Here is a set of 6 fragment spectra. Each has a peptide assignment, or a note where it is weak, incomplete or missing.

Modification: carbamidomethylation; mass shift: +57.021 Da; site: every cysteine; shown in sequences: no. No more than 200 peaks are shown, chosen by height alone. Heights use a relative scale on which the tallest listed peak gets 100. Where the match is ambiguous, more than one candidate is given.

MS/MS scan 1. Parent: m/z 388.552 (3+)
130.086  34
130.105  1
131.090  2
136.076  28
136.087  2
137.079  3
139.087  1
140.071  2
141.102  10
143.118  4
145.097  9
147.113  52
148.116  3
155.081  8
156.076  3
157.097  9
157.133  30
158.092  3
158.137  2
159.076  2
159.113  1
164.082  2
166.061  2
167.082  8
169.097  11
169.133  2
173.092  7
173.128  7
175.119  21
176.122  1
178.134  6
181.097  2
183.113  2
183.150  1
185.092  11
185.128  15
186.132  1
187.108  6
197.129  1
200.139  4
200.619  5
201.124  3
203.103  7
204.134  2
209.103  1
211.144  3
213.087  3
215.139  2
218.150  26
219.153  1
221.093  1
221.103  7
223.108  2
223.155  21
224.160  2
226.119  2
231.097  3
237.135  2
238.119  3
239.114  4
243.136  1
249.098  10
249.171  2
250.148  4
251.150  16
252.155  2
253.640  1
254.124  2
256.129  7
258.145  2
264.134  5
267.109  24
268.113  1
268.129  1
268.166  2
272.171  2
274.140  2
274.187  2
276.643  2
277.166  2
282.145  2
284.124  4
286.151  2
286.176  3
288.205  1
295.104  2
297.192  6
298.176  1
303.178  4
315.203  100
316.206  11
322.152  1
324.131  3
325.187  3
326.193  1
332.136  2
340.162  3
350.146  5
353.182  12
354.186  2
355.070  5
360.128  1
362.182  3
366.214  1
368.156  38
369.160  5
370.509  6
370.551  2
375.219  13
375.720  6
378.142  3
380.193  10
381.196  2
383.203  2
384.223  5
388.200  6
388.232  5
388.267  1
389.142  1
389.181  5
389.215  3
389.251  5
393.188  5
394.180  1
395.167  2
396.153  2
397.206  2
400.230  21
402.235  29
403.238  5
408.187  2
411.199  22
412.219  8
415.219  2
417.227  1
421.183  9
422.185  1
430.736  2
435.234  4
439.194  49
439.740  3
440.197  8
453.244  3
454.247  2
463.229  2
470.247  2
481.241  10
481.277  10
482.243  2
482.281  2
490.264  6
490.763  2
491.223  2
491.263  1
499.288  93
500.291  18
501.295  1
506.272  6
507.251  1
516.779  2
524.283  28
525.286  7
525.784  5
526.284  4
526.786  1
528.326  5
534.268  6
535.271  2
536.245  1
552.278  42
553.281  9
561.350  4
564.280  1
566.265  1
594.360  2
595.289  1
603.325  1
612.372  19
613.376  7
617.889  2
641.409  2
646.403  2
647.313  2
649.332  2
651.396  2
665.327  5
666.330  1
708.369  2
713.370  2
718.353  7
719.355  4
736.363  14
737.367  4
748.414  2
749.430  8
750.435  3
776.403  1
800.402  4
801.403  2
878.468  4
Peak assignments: 130.086 = y1-NH3, 131.090 = y1-NH3 isotope, 141.102 = PA-CO internal, 145.097 = AT-CO internal, 147.113 = y1, 148.116 = y1 isotope, 155.081 = AT-H2O internal, 157.097 = PS-CO internal, 157.133 = a2, 158.137 = a2 isotope, 167.082 = PS-H2O internal, 169.097 = PA internal, 173.092 = AT internal, 183.150 = IP-CO internal, 185.092 = PS internal, 185.128 = b2, 186.132 = b2 isotope, 200.139 = y2-H2O, 201.124 = y2-NH3, 203.103 = TE-CO internal, 211.144 = IP internal, 213.087 = TE-H2O internal, 218.150 = y2, 219.153 = y2 isotope, 223.155 = HI-CO internal, 224.160 = HI-CO internal isotope, 231.097 = TE internal, 238.119 = SPA-H2O internal, 239.114 = EH-CO internal, 249.098 = EH-H2O internal, 250.148 = y5++, 251.150 = HI internal, 252.155 = HI internal isotope, 256.129 = SPA internal, 264.134 = PSP-H2O internal, 267.109 = EH internal, 268.113 = EH internal isotope, 268.166 = b3-H2O, 276.643 = b5++, 282.145 = PSP internal, 286.176 = b3, 297.192 = y3-H2O, 298.176 = y3-NH3, 315.203 = y3, 316.206 = y3 isotope, 350.146 = TEH-H2O internal, 353.182 = PSPA internal, 354.186 = PSPA internal isotope, 362.182 = EHI-H2O internal, 366.214 = y7-H2O++, 368.156 = TEH internal, 369.160 = TEH internal isotope, 375.219 = y7++, 375.720 = y7++ isotope, 380.193 = EHI internal, 381.196 = EHI internal isotope, 384.223 = y4-H2O, 397.206 = b4-H2O, 402.235 = y4, 403.238 = y4 isotope, 415.219 = b4, 430.736 = y8-H2O++, 435.234 = HIPS internal, 439.194 = ATEH internal, 439.740 = y8++, 440.197 = ATEH internal isotope, 481.241 = TEHI internal, 481.277 = y5-H2O, 482.243 = TEHI internal isotope, 482.281 = y5-H2O isotope, 490.264 = y9++, 490.763 = y9++ isotope, 491.263 = y9++ 2nd isotope, 499.288 = y5, 500.291 = y5 isotope, 501.295 = y5 2nd isotope, 516.779 = y10-H2O++, 524.283 = a5, 525.286 = a5 isotope, 526.284 = a5 2nd isotope, 534.268 = b5-H2O, 535.271 = b5-H2O isotope, 552.278 = b5, 553.281 = b5 isotope, 594.360 = y6-H2O, 612.372 = y6, 613.376 = y6 isotope, 749.430 = y7, 750.435 = y7 isotope, 878.468 = y8
Matches:
#1 IATEHIPSPAK, probability 99%

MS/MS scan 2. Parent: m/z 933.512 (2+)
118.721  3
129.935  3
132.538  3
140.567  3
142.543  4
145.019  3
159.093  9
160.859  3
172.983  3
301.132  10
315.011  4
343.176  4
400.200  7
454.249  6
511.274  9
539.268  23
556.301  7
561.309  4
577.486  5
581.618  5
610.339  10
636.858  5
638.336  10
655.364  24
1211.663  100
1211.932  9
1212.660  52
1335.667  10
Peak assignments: none made
Matches:
#1 [Carbamyl]-MFPHVQTDVLVRVKGP, probability 60%
#2 VGVWNVPYMANVYLIK, probability 5%

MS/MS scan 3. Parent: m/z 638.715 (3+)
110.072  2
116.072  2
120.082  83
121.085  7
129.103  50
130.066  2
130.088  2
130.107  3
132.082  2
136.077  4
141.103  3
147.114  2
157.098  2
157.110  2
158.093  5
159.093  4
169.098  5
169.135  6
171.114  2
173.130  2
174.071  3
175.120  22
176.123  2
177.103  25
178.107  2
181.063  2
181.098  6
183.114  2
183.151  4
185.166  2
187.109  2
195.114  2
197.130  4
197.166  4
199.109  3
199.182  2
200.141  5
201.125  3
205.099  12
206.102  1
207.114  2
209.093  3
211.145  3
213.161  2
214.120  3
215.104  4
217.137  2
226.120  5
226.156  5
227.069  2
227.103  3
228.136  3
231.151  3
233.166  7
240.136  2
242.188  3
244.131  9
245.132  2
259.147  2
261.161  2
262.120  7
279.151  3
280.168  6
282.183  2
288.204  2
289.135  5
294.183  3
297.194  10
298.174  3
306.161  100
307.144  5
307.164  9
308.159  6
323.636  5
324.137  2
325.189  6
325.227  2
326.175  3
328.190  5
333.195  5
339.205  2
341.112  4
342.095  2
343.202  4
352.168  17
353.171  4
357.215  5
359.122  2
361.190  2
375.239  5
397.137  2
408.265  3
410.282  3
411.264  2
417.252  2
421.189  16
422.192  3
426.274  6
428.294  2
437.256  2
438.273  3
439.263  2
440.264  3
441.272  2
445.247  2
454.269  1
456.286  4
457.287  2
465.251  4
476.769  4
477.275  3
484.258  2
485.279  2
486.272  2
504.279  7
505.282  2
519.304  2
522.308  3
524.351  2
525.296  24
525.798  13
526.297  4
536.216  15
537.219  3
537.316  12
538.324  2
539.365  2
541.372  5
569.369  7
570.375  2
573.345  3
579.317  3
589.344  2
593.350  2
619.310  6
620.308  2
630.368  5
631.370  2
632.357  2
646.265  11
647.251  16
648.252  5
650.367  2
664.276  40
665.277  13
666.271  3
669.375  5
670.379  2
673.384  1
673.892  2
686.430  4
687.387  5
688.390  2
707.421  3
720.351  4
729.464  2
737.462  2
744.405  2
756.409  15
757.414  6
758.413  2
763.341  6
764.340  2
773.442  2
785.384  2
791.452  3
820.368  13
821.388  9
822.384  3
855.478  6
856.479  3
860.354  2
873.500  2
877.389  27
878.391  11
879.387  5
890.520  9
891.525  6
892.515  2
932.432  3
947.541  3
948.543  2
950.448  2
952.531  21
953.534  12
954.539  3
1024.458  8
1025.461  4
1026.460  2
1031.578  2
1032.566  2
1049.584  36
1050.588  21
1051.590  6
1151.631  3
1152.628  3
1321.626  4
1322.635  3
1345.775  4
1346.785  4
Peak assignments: 120.082 = immonium F, 121.085 = immonium F isotope, 157.110 = y1-H2O, 158.093 = y1-NH3, 175.120 = y1, 176.123 = y1 isotope, 226.120 = b2-H2O, 227.103 = b2-NH3, 244.131 = b2, 245.132 = b2 isotope, 282.183 = IPA internal, 288.204 = y2, 294.183 = PPV internal, 297.194 = PAK internal, 325.189 = b3-H2O, 326.175 = b3-NH3, 328.190 = DVI internal, 343.202 = b3, 375.239 = y3, 410.282 = IPAK internal, 438.273 = b4-H2O, 441.272 = DVII internal, 456.286 = b4, 457.287 = b4 isotope, 476.769 = y8++, 477.275 = y8++ isotope, 522.308 = y4, 525.296 = y9++, 525.798 = y9++ isotope, 526.297 = y9++ 2nd isotope, 541.372 = a5, 569.369 = b5, 570.375 = b5 isotope, 589.344 = y10++, 669.375 = y5, 670.379 = y5 isotope, 673.384 = y12++, 673.892 = y12++ isotope, 737.462 = b7, 756.409 = y6, 757.414 = y6 isotope, 758.413 = y6 2nd isotope, 855.478 = y7, 856.479 = y7 isotope, 952.531 = y8, 953.534 = y8 isotope, 954.539 = y8 2nd isotope, 1031.578 = y9-H2O, 1032.566 = y9-NH3, 1049.584 = y9, 1050.588 = y9 isotope, 1051.590 = y9 2nd isotope, 1345.775 = y12, 1346.785 = y12 isotope
Matches:
#1 KDVIIPAKPPVSFFSLR, probability 99%

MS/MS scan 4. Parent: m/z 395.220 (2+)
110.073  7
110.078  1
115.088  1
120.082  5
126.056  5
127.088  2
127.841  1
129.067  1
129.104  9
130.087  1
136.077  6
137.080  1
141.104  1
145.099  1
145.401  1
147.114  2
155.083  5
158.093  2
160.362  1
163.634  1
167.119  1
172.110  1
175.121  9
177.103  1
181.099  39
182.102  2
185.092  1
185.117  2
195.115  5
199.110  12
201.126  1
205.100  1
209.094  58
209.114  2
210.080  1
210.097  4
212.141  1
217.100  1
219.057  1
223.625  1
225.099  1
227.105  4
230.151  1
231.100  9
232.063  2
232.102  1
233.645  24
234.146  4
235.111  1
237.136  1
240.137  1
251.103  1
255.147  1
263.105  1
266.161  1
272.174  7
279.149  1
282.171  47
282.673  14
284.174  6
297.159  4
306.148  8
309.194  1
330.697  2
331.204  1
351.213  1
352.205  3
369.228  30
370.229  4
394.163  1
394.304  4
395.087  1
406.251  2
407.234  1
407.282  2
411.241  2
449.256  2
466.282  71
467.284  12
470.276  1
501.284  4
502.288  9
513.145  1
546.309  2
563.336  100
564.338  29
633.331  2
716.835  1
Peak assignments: 158.093 = y1-NH3, 167.119 = PP-CO internal, 175.121 = y1, 195.115 = PP internal, 199.110 = a2, 209.094 = b2-H2O, 210.080 = b2-NH3, 210.097 = b2-H2O isotope, 227.105 = b2, 233.645 = y4++, 234.146 = y4++ isotope, 255.147 = y2-NH3, 272.174 = y2, 282.171 = y5++, 282.673 = y5++ isotope, 306.148 = b3-H2O, 330.697 = y6++, 352.205 = y3-NH3, 369.228 = y3, 370.229 = y3 isotope, 449.256 = y4-NH3, 466.282 = y4, 467.284 = y4 isotope, 546.309 = y5-NH3, 563.336 = y5, 564.338 = y5 isotope
Matches:
#1 Q[Deamidated]PPPPPR, probability 99%

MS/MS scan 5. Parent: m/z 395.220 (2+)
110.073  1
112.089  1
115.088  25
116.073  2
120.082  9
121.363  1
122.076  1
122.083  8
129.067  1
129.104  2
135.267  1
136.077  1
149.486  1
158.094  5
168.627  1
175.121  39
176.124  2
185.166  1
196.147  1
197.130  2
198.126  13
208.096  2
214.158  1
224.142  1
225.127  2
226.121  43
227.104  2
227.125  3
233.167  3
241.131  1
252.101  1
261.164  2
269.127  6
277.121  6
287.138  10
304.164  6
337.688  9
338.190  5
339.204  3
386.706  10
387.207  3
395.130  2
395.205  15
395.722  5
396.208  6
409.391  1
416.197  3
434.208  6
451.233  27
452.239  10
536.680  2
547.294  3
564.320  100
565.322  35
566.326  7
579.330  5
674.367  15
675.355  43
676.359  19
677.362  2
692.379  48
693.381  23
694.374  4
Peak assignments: 112.089 = immonium R-NH3, 120.082 = immonium F, 158.094 = y1-NH3, 175.121 = y1, 176.124 = y1 isotope, 198.126 = a2, 226.121 = b2, 227.125 = b2 isotope, 233.167 = LF-CO internal, 261.164 = LF internal, 277.121 = FE internal, 287.138 = y2-NH3, 304.164 = y2, 337.688 = y5-H2O++, 338.190 = y5-H2O++ isotope, 339.204 = b3, 386.706 = prec-NH3++, 387.207 = prec-NH3++ isotope, 434.208 = y3-NH3, 451.233 = y3, 452.239 = y3 isotope, 547.294 = y4-NH3, 564.320 = y4, 565.322 = y4 isotope, 566.326 = y4 2nd isotope, 674.367 = y5-H2O, 675.355 = y5-NH3, 676.359 = y5-NH3 isotope, 677.362 = y5-NH3 2nd isotope, 692.379 = y5, 693.381 = y5 isotope
Matches:
#1 PQLFER, probability 99%

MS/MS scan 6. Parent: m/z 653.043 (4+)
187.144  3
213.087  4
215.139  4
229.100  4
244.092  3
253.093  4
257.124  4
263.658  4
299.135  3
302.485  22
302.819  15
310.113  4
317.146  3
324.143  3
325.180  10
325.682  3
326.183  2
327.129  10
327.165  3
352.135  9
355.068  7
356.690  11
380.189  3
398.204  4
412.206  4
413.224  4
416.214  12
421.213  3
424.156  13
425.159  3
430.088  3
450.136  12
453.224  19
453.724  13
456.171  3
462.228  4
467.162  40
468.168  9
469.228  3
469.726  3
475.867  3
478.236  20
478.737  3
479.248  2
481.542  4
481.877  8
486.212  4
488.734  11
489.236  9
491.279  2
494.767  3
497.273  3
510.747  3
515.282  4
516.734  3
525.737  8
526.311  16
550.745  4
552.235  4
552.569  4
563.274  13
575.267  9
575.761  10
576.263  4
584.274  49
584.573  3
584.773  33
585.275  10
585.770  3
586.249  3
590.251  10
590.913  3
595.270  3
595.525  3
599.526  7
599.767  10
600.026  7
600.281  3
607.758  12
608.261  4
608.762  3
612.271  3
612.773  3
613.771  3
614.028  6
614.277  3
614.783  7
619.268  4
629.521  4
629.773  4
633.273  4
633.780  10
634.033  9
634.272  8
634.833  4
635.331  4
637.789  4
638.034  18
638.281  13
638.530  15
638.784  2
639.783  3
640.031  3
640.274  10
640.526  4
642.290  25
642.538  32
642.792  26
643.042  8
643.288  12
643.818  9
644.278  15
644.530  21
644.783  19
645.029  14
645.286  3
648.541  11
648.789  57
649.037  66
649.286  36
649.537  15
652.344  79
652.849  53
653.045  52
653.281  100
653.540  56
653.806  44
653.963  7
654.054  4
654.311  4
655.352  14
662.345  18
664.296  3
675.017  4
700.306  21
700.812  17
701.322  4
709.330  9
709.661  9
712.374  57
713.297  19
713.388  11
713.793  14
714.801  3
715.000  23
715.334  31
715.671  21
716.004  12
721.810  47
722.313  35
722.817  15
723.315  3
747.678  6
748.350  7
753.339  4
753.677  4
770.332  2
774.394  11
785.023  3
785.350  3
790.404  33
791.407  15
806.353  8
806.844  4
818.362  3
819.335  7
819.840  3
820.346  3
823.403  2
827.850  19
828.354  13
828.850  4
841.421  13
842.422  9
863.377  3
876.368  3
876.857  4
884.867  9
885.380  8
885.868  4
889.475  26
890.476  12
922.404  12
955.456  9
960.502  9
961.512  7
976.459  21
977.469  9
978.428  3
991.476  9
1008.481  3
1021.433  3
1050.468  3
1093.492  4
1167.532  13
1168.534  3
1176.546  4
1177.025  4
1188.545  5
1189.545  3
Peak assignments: 213.087 = DP internal, 244.092 = QD internal, 253.093 = HD internal, 257.124 = y2, 263.658 = y4++, 310.113 = GHD internal, 324.143 = a3, 327.129 = PDN internal, 352.135 = b3, 356.690 = y6++, 412.206 = y7-H2O++, 413.224 = y3, 421.213 = y7++, 450.136 = b4-NH3, 456.171 = PDNE internal, 467.162 = b4, 468.168 = b4 isotope, 469.228 = y8-H2O++, 469.726 = y8-H2O++ isotope, 478.236 = y8++, 478.737 = y8++ isotope, 479.248 = RGHQ internal, 481.542 = b13+++, 486.212 = b9++, 526.311 = y4, 552.235 = b15+++, 552.569 = b15+++ isotope, 575.267 = y10-H2O++, 575.761 = y10-NH3++, 576.263 = y10-NH3++ isotope, 584.274 = y10++, 584.773 = y10++ isotope, 585.275 = y10++ 2nd isotope, 590.251 = b16+++, 599.526 = y21++++, 607.758 = b11++, 608.261 = b11++ isotope, 608.762 = b11++ 2nd isotope, 648.541 = prec-H2O++++, 648.789 = prec-NH3++++, 649.037 = prec-NH3++++ isotope, 649.286 = prec-NH3++++ 2nd isotope, 649.537 = prec-NH3++++ 3rd isotope, 653.045 = prec++++, 655.352 = y5, 664.296 = b12++, 712.374 = y6, 713.297 = b13-NH3++, 713.793 = b13-NH3++ isotope, 715.000 = y19+++, 715.334 = y19+++ isotope, 715.671 = y19+++ 2nd isotope, 716.004 = y19+++ 3rd isotope, 721.810 = b13++, 722.313 = b13++ isotope, 722.817 = b13++ 2nd isotope, 723.315 = b13++ 3rd isotope, 753.339 = y20+++, 753.677 = y20+++ isotope, 770.332 = b14++, 819.335 = b15-NH3++, 819.840 = b15-NH3++ isotope, 820.346 = b15-NH3++ 2nd isotope, 823.403 = y7-H2O, 827.850 = b15++, 828.354 = b15++ isotope, 828.850 = b15++ 2nd isotope, 841.421 = y7, 842.422 = y7 isotope, 876.368 = b16-NH3++, 884.867 = b16++, 955.456 = y8, 1167.532 = y10, 1168.534 = y10 isotope, 1177.025 = b21++
Matches:
#1 [Carbamyl]-NGHDPGRGHQDLDPDNEGELRHT, probability 99%

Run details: The biological material was derived from Homo sapiens. The spectra were recorded with HCD fragmentation.